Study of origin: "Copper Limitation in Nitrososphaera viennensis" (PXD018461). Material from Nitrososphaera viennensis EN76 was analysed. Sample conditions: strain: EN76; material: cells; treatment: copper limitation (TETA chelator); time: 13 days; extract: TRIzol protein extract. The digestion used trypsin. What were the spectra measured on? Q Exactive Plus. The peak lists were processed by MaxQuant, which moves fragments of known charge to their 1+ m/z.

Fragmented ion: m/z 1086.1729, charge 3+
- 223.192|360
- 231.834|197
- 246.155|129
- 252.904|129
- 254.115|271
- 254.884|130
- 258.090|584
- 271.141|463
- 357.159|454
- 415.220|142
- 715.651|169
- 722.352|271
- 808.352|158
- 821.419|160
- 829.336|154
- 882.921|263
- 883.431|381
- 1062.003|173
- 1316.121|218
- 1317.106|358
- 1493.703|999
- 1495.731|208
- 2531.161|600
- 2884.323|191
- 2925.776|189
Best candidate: QAAPC[Carbamidomethyl]VVFFDEIDSIAPTRGMGGDSMVTER
Probability correct: 60%
Measured neutral mass: 3255.497 Da
Peak labels: b3-NH3 254.115 | b3 271.141 | internal-PC[Carbamidomethyl]V 357.159 | y6 722.352 | y17++ 882.921 | y23 2531.161